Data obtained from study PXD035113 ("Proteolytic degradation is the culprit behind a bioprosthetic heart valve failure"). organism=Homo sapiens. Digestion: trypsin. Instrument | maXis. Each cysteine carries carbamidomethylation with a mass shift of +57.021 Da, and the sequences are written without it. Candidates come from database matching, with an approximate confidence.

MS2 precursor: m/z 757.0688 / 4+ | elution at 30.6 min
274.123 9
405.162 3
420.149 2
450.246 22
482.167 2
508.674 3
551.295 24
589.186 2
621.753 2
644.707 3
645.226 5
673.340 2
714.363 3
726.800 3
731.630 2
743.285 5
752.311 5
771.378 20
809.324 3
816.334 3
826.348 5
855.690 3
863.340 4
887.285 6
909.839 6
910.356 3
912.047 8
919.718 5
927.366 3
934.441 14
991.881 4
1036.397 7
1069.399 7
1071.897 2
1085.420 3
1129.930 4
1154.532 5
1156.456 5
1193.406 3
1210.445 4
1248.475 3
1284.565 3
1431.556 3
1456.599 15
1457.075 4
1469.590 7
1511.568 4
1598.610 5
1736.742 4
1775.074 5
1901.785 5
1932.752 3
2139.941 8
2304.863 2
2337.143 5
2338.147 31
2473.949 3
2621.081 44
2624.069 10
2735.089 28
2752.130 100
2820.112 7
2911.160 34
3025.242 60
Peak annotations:
m/z 450.246: y4
m/z 551.295: y5 +T
m/z 714.363: y6 +Y
m/z 771.378: y7 +G
m/z 934.441: y8 +Y
m/z 1154.532: y10 +GY
m/z 731.630: y18+++
m/z 826.348: y21+++ +GLN
m/z 2621.081: y23 +GS
m/z 2752.130: y24 +M
m/z 1456.599: y25++ +C
m/z 274.123: b2 +LC
m/z 405.162: b3 +M
m/z 1156.456: b20++
m/z 1901.785: y16-H2O
m/z 2735.089: y24-NH3
m/z 816.334: b8-NH3
m/z 863.340: b15-NH3++
m/z 927.366: b16-H2O++
m/z 3025.242: prec
Candidate: LCMGSGLNLCEP(ox)NNKEGYYGYTGAFR and a calcium ion in place of two protons (+37.947 Da), position not fixed by the fragments
Estimated confidence: toss-up
Not ruled out: none found
Neutral mass: 3024.246 Da